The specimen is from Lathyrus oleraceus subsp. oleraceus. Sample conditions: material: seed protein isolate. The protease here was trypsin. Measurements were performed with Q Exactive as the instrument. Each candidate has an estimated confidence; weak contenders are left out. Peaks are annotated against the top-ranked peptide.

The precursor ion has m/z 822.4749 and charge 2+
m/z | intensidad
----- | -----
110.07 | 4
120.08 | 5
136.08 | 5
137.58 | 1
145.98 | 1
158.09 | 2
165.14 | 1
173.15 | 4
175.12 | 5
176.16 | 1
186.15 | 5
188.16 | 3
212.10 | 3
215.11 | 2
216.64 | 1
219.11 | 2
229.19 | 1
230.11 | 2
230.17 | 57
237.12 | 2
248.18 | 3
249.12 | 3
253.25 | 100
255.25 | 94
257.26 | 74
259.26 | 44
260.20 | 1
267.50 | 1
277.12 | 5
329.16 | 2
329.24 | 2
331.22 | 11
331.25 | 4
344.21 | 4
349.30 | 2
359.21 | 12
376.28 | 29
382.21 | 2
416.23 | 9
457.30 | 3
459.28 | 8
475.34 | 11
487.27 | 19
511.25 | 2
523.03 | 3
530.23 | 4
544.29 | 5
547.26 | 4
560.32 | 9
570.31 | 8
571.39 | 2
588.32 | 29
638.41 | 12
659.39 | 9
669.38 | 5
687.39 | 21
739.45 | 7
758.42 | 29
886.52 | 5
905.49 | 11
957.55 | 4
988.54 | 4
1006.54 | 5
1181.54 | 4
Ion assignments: 376.28 = y1 +K(+229.16) | 475.34 = y2 +V | 638.41 = y3 +Y | 739.45 = y4 +T | 886.52 = y5 +F | 957.55 = y6 +A | 359.21 = b1 +(+229.16)-E | 416.23 = b2 +G | 487.27 = b3 +A | 588.32 = b4 +T | 687.39 = b5 +V | 758.42 = b6 +A | 905.49 = b7 +F | 1006.54 = b8 +T | 570.31 = b4-H2O | 669.38 = b5-H2O | 988.54 = b8-H2O | 331.22 = a1 | 459.28 = a3 | 560.32 = a4 | 659.39 = a5 | 212.10 = int. GAT-H2O | 230.11 = int. GAT | 511.25 = int. FTYV | 120.08 = imm F | 136.08 = imm Y | 230.17 = cleaved tag
Hits: {"(+229.16)-EGATVAFTYVK(+229.16)": 0.99}
Modifications: a TMT 6/10/11-plex tag on the N-terminus and a TMT 6/10/11-plex tag on K11 | Theoretical neutral mass: 1642.9336 Da | Error: +1.0 ppm | Share of listed intensity explained: 45% | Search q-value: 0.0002 | Taxon: Pisum sativum | Stretches of unproven order: none